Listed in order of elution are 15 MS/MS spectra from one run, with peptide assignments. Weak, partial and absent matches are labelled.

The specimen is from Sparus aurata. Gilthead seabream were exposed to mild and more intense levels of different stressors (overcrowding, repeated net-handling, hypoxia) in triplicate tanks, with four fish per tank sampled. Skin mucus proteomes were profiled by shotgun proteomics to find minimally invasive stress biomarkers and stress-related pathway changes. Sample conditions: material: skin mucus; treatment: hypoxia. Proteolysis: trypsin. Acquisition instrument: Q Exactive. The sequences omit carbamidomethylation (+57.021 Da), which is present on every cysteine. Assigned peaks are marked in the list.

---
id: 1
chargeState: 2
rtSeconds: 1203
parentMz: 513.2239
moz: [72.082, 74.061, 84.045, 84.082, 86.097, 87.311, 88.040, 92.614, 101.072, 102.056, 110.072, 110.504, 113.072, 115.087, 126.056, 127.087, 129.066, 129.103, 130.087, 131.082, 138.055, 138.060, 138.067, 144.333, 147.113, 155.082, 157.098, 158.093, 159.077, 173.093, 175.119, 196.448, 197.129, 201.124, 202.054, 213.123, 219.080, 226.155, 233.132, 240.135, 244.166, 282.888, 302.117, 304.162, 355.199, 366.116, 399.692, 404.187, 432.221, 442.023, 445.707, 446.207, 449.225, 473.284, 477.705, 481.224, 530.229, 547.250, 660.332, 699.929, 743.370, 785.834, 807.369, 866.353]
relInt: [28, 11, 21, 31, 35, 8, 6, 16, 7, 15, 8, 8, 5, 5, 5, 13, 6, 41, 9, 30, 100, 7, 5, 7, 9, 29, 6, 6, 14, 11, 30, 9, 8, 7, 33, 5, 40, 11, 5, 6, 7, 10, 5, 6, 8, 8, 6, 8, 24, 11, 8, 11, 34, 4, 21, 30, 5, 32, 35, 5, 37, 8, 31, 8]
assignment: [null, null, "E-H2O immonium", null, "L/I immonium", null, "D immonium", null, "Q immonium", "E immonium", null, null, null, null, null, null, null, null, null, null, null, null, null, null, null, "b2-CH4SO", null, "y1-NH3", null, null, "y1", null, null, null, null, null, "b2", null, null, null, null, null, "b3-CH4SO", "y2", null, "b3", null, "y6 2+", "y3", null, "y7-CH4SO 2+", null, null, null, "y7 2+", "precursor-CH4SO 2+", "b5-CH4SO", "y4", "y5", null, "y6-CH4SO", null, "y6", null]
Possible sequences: {"AM[+15.9949]M[+15.9949]LDQER": 0.99}
Mods: oxidation on M2 and oxidation on M3 | Elemental formula: C39H68N12O16S2 | Monoisotopic mass: 1024.4318 Da | Species: Sparus aurata

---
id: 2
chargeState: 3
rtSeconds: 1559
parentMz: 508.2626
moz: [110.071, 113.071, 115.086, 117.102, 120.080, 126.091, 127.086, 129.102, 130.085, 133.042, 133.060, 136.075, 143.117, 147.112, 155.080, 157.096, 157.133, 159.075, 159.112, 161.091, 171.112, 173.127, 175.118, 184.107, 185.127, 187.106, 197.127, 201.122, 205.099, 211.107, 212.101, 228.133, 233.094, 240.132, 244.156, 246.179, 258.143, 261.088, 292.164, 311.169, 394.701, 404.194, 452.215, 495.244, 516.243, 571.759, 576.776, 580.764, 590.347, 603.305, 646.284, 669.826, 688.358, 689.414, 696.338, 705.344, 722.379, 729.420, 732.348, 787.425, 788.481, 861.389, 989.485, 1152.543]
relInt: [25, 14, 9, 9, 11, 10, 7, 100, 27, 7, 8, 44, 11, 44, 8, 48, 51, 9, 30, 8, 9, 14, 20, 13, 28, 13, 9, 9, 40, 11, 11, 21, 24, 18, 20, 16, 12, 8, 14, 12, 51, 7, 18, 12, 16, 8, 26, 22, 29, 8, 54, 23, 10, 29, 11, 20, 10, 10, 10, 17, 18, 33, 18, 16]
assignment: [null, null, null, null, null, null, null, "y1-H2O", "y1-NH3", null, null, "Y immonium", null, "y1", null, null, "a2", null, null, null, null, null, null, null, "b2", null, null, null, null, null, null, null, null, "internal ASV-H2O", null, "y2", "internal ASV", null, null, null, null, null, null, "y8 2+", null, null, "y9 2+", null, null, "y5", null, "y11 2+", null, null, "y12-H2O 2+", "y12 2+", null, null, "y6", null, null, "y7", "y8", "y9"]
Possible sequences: {"IASVYKEENNEVK": 0.99}
Mods: none | Elemental formula: C66H107N17O24 | Monoisotopic mass: 1521.7675 Da | Species: Sparus aurata

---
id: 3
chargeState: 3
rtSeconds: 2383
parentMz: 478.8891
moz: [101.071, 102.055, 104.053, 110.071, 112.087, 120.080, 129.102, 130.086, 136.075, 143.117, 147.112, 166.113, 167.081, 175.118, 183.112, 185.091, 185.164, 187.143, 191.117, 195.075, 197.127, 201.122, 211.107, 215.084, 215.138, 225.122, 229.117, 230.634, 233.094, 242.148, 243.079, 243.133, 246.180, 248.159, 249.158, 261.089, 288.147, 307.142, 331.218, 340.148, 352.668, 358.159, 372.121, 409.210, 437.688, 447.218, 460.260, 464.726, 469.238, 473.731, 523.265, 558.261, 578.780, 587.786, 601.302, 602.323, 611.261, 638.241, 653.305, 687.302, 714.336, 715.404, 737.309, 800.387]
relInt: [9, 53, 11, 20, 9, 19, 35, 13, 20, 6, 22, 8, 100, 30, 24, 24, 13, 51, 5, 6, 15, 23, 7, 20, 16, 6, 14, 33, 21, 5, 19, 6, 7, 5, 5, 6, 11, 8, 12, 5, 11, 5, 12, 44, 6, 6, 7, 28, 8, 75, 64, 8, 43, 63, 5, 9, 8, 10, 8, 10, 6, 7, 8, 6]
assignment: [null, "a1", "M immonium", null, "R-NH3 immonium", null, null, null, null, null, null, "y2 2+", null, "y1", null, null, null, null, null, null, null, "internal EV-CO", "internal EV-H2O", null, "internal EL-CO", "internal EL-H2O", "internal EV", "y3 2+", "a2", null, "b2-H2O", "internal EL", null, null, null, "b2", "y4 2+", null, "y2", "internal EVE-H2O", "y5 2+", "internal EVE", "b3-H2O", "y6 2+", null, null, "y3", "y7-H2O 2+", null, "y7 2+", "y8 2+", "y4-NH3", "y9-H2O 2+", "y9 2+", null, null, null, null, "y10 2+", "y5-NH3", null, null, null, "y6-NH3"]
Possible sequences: {"EMEVELEDERR": 0.99}
Mods: none | Elemental formula: C57H95N17O24S | Monoisotopic mass: 1433.6457 Da | Species: Sparus aurata

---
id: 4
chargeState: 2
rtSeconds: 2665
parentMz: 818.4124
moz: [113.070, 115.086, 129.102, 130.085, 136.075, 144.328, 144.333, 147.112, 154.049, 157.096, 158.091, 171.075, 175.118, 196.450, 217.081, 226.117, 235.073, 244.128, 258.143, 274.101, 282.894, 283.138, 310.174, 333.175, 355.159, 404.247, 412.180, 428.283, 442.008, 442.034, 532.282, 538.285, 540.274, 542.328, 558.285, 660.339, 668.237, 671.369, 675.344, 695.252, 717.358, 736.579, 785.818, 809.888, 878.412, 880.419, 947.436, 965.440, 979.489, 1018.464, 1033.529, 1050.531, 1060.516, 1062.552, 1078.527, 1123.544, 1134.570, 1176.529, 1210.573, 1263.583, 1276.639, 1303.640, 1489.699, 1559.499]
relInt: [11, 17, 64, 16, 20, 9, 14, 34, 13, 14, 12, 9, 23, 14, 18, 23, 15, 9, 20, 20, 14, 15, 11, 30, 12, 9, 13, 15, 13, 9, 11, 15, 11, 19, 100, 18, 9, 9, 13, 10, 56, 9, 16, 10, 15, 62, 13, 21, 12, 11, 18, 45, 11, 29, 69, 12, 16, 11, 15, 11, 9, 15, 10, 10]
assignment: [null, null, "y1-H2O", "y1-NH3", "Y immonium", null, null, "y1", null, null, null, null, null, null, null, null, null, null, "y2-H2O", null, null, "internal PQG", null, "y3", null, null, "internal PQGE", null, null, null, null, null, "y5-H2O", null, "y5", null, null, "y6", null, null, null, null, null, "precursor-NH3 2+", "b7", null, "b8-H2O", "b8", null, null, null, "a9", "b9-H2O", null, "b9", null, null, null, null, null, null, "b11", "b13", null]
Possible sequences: {"AVRQEYMSLPQGEK": 0.90}
Mods: none | Elemental formula: C70H114N20O23S | Monoisotopic mass: 1634.8086 Da | Species: Sparus aurata

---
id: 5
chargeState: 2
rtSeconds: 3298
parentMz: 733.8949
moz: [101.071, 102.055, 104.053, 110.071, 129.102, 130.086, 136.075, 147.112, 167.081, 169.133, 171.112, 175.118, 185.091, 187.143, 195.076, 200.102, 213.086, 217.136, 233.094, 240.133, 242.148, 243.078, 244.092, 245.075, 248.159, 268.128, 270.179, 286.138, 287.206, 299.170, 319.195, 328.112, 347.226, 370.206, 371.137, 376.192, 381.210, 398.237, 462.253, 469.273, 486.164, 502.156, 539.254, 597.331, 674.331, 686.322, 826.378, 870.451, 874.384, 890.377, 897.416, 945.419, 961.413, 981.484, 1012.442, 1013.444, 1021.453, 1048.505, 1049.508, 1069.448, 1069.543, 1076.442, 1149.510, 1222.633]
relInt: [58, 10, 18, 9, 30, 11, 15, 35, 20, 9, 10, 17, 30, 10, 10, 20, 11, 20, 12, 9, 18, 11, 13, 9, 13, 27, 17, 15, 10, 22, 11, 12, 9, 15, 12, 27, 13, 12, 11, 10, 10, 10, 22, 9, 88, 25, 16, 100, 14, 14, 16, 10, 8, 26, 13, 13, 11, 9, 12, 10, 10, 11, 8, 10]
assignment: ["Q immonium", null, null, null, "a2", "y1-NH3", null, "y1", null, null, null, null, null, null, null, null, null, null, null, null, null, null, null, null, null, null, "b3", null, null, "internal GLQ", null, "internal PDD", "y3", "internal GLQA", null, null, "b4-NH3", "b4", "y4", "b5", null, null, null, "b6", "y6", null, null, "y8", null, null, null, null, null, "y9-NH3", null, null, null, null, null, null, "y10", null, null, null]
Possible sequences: {"VGLQAQPVPDDTVK": 0.99}
Mods: none | Elemental formula: C64H107N17O22 | Monoisotopic mass: 1465.7777 Da | Species: Sparus aurata
Probably co-isolated: EMQDAGM[+15.9949]FYSNR/2 at m/z 732.80, with y1 175.12, y3 376.19, y4 539.25, y5 686.32, y7 890.38, y8 961.41, y9 1076.44

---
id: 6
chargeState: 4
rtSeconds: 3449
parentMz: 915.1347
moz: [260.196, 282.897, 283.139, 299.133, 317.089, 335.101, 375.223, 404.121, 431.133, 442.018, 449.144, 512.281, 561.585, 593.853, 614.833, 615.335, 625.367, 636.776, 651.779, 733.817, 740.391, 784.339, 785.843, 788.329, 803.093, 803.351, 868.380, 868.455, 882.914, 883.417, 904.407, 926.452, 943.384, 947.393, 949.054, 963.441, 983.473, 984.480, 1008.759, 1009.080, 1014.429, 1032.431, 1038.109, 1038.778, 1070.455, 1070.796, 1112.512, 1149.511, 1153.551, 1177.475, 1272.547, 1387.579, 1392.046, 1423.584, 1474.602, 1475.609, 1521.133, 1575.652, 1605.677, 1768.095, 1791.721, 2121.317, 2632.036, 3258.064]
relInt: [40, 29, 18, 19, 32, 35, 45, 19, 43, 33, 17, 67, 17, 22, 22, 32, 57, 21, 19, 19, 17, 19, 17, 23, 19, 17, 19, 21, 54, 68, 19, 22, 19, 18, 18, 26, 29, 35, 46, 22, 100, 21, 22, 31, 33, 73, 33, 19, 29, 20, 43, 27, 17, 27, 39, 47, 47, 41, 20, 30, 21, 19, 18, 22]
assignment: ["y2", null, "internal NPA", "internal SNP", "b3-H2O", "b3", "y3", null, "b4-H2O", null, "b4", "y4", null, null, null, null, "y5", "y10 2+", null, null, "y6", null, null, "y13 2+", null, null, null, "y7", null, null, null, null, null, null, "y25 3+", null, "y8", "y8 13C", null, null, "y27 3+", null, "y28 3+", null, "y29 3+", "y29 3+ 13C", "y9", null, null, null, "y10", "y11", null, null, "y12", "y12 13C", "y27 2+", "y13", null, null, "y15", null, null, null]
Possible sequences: {"SCSNPAPVNGGQHCIGETSETSDCEDQDLHDLK": 0.99}
Mods: only the fixed ones | Elemental formula: C144H225N45O61S3 | Monoisotopic mass: 3656.5050 Da | Species: Sparus aurata

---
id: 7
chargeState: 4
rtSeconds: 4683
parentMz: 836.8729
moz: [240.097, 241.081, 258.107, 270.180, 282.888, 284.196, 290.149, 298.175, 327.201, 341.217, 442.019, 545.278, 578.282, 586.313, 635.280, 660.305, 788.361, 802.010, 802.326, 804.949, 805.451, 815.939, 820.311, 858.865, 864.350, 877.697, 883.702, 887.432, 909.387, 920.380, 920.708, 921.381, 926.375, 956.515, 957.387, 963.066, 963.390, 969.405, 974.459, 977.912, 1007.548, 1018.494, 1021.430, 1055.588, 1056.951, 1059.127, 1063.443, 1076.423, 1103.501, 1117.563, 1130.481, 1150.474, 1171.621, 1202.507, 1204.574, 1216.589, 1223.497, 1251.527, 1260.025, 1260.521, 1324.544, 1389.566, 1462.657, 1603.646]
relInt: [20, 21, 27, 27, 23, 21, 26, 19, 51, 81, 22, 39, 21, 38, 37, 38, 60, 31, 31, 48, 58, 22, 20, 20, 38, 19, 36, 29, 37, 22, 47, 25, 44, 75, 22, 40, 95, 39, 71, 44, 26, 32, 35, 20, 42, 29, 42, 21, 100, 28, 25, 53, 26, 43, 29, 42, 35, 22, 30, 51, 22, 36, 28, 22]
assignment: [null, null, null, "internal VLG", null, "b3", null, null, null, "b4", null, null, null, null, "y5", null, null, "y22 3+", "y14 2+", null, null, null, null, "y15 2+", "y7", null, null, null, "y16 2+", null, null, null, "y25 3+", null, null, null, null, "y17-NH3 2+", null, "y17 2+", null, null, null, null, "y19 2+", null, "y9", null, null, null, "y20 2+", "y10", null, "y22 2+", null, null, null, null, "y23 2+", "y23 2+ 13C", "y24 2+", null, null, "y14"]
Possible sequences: {"AVLGVQEEDGSFSAHTLSNDHSAQNDEEMAR": 0.99}
Mods: none | Elemental formula: C136H210N42O55S | Monoisotopic mass: 3343.4647 Da | Species: Sparus aurata
Probably co-isolated: LVNMLESVQDNQQR/2 at m/z 837.42, with b3 327.20, y4 545.28, y5 660.31, y6 788.36, y7 887.43, y8 974.46, y9 1103.50, y10 1216.59

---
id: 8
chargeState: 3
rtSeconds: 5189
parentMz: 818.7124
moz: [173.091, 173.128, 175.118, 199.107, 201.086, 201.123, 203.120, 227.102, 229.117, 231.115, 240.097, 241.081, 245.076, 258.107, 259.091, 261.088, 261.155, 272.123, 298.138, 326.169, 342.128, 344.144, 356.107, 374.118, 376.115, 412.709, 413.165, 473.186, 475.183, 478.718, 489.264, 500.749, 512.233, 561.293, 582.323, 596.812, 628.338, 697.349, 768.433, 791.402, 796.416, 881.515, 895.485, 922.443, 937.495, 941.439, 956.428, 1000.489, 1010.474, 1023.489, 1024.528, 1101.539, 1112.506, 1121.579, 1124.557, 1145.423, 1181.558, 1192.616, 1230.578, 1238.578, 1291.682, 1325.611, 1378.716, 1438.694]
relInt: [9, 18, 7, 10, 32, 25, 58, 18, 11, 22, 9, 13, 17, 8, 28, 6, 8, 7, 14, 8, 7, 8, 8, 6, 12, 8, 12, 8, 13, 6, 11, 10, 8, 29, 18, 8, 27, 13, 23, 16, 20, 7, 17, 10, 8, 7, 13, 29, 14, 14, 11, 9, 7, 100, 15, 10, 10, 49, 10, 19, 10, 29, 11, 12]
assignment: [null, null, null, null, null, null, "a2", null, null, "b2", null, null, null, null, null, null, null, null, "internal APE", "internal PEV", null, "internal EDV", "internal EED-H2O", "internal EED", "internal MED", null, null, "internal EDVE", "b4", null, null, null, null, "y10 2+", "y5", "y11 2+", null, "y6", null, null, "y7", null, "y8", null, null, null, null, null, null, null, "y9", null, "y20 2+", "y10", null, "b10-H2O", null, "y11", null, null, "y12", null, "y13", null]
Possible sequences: {"VMEDVEEDESVAPEVVDSYGKK": 0.99}
Mods: none | Elemental formula: C104H164N24O42S | Monoisotopic mass: 2453.1156 Da | Species: Sparus aurata

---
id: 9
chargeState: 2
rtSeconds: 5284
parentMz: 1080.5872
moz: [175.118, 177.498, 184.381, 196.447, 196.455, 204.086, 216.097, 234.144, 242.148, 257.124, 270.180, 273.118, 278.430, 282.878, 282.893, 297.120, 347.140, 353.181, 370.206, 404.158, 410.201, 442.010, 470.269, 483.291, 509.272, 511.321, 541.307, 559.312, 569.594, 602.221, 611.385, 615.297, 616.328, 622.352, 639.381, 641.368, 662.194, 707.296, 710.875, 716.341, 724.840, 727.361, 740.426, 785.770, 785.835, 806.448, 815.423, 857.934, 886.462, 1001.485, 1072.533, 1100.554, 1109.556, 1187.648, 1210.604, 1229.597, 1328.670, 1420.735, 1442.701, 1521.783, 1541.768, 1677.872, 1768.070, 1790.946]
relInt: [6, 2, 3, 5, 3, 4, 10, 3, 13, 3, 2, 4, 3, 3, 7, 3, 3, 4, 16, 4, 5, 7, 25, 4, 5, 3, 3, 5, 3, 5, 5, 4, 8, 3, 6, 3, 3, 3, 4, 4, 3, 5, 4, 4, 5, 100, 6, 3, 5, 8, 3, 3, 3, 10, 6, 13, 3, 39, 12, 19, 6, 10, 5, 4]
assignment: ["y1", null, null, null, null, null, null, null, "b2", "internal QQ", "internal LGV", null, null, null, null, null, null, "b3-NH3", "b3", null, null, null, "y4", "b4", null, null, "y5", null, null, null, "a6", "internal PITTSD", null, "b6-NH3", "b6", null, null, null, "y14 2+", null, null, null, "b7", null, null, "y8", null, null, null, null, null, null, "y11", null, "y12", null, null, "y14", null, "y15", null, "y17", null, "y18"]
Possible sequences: {"LQQLGVTPITTSDPPAAPPTR": 0.99}
Mods: none | Elemental formula: C95H158N26O31 | Monoisotopic mass: 2159.1586 Da | Species: Sparus aurata

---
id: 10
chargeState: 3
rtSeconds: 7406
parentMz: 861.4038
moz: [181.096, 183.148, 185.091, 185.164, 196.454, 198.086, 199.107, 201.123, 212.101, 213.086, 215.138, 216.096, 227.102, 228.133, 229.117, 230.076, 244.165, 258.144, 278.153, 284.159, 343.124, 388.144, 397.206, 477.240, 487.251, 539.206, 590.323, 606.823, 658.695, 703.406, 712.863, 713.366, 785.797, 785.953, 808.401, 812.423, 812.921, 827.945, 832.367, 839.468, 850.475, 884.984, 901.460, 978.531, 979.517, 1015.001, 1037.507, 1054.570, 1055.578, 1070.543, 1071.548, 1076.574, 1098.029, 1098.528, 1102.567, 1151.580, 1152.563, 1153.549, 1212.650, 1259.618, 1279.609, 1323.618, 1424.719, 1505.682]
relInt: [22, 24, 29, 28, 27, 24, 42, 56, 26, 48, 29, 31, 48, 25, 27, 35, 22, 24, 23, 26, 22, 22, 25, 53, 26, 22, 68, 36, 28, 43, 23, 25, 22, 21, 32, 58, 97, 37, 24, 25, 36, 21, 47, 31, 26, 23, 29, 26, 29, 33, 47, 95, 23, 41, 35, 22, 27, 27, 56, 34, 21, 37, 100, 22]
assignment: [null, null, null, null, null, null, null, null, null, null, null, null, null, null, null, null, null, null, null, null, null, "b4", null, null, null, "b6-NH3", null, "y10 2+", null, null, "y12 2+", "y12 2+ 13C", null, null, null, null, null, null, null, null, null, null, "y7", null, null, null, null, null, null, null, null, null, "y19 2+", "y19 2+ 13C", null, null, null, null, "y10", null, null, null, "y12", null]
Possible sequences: {"ASDNPALDNMEPDPTIFCTAFKK": 0.60}

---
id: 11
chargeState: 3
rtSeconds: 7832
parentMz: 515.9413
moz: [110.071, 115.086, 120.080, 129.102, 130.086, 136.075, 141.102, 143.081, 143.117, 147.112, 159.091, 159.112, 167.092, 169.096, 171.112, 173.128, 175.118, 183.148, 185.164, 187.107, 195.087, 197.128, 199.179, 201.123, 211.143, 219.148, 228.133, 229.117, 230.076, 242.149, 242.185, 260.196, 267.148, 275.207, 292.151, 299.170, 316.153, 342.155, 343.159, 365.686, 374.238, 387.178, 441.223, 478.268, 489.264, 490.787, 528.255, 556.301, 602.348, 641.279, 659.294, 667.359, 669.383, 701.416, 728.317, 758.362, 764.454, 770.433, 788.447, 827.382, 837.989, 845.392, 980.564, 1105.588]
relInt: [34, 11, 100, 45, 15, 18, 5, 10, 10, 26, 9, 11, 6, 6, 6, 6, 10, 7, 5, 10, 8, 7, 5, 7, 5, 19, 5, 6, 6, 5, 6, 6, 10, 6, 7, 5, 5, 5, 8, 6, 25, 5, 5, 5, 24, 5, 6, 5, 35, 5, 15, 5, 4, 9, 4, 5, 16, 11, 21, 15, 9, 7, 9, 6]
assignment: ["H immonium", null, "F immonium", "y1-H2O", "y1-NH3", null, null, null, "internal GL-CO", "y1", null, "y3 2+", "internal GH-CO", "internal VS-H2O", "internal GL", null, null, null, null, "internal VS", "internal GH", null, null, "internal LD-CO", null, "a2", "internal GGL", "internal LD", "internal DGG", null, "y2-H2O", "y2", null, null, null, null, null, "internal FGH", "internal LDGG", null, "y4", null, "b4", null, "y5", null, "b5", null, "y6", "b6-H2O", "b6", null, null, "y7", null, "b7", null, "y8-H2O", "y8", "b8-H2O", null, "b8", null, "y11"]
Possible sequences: {"VFGHSMVSVLDGGLK": 0.99}
Mods: none | Elemental formula: C69H112N18O20S | Monoisotopic mass: 1544.8021 Da | Species: Sparus aurata

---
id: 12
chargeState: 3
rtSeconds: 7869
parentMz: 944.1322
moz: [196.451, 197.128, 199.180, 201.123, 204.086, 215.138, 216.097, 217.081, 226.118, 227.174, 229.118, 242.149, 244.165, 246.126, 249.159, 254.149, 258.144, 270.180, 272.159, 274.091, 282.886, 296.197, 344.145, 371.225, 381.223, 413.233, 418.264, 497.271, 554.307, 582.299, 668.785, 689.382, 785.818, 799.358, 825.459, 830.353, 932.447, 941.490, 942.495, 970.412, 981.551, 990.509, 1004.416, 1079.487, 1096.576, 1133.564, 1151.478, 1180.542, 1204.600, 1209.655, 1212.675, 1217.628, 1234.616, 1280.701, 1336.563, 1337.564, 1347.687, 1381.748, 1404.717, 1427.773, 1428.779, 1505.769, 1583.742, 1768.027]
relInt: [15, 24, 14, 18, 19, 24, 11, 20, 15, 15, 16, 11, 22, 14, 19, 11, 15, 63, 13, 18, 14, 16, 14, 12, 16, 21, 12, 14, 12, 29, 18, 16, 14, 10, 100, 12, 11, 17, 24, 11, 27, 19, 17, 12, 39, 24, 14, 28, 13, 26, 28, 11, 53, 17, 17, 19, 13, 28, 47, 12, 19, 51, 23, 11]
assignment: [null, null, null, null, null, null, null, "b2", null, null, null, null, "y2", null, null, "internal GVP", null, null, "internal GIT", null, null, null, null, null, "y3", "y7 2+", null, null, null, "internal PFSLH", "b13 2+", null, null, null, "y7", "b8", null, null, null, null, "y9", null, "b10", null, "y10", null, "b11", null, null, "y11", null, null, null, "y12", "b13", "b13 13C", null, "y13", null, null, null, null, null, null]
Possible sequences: {"DTSDKPADSSFQGITALDGVPFSLHPK": 0.99}
Mods: none | Elemental formula: C125H192N32O43 | Monoisotopic mass: 2829.3821 Da | Species: Sparus aurata

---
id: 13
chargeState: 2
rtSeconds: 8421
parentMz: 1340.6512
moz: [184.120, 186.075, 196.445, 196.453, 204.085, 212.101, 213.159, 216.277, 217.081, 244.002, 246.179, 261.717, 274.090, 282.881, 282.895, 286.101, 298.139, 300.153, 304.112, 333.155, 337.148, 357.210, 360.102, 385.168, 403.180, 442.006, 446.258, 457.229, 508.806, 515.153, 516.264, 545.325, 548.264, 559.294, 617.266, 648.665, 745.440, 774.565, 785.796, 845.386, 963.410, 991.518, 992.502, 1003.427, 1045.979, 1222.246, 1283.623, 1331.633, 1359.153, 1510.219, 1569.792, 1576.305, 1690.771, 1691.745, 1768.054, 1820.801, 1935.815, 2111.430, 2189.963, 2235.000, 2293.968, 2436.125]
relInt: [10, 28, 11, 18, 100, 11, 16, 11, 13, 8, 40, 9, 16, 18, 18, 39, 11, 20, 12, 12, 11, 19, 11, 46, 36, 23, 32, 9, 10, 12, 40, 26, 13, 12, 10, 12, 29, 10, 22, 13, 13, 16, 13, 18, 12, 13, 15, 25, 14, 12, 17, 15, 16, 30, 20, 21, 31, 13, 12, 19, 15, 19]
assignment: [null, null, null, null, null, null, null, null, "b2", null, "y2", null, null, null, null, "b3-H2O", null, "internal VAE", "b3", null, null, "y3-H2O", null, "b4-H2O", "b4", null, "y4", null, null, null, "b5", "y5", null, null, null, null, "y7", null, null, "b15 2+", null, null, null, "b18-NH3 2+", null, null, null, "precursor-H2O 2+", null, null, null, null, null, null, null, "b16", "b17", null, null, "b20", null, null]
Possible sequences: {"DTSVIVEMDNSRNLDMDSIVAEVK": 0.90}
Mods: none | Elemental formula: C110H186N30O43S2 | Monoisotopic mass: 2679.2731 Da

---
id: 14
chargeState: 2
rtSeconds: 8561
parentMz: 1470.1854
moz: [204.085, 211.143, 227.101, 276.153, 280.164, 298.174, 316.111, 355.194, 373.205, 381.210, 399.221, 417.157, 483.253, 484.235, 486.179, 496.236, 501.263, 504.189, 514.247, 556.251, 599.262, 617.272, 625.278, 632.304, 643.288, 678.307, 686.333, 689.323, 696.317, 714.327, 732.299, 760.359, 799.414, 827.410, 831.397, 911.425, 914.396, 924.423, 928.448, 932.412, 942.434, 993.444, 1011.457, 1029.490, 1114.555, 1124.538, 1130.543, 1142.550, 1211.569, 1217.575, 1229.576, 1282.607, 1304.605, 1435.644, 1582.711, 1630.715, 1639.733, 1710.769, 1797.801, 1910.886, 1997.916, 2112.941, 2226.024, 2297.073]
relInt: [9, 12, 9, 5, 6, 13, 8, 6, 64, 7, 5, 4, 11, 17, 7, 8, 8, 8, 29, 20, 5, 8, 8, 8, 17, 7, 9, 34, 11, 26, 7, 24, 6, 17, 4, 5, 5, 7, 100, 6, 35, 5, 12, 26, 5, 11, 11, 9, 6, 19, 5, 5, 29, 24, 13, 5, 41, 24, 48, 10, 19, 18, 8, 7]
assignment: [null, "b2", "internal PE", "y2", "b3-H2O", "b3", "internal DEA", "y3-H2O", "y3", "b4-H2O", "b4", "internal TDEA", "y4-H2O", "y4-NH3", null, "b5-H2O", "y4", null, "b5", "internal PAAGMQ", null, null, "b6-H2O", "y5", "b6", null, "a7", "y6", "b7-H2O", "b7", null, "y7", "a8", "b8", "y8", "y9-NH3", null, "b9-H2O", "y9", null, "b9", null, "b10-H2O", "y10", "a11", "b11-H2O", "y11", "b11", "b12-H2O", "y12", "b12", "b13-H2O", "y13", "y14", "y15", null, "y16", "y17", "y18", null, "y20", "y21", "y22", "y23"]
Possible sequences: {"PLSTDEALDSLSAGFMSSTTPAAGMQPEK": 0.90}
Mods: none | Elemental formula: C124H199N31O47S2 | Monoisotopic mass: 2938.3576 Da

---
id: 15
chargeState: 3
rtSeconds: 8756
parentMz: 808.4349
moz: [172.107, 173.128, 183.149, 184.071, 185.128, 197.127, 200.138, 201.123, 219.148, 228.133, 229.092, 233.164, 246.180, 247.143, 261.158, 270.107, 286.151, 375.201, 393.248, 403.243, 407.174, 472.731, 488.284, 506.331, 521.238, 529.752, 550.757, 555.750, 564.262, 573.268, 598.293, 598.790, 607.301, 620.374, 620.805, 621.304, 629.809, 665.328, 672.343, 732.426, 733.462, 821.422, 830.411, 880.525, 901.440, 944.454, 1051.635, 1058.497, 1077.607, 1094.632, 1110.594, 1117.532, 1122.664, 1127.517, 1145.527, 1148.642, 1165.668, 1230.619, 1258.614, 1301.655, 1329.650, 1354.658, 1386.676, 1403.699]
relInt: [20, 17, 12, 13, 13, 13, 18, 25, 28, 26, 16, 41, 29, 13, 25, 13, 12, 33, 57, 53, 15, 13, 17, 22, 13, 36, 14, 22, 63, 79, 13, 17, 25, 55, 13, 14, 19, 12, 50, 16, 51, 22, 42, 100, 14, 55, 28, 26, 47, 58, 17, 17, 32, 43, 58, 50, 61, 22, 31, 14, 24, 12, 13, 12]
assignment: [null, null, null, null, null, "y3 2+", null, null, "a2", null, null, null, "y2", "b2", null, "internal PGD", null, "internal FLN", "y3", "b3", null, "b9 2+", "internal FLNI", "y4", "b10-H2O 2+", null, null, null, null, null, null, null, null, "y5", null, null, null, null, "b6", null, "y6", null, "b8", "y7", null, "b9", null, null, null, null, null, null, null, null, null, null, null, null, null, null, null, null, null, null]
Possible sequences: {"VFRPGDSANDSLAGRFLNIFVK": 0.99}
Mods: none | Elemental formula: C110H171N31O31 | Monoisotopic mass: 2422.2757 Da | Species: Sparus aurata